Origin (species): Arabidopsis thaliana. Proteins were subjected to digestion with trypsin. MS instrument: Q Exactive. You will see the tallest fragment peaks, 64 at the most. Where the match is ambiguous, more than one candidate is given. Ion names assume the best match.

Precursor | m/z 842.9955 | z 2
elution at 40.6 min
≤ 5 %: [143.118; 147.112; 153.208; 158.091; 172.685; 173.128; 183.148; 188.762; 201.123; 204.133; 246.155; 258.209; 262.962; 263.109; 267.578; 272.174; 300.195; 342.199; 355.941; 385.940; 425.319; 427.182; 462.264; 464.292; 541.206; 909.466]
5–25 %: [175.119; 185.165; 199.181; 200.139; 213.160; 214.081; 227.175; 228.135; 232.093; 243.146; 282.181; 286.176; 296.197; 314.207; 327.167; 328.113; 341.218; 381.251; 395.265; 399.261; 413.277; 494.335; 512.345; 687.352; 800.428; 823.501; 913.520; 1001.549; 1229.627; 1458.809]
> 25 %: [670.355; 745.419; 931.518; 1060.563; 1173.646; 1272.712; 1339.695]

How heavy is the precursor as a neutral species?
First m/z − 1.00728, then × 2: 1683.976 Da.

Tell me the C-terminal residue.
It is arginine (R).

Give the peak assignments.
y1 = 175.119 | y4 = 462.264 | y7 = 745.419 | y9 = 931.518 | y10 = 1060.563 | y11 = 1173.646 | y12 = 1272.712 | y14 = 1458.809 | b2 = 227.175 | b3 = 314.207 | b4 = 413.277 | b5 = 512.345 | y1-NH3 = 158.091 | b3-H2O = 296.197 | b4-H2O = 395.265 | b5-H2O = 494.335 | a2 = 199.181 | internal LS-CO = 173.128 | internal VL-CO = 185.165 | internal LS = 201.123 | internal VL = 213.160 | internal SVV = 286.176 | internal VLE = 342.199 | internal LSVV = 399.261

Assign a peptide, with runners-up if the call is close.
ILSVVLESVPVSSSIR (99%)

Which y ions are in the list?
y1, y4, y7, y9, y10, y11, y12 and y14.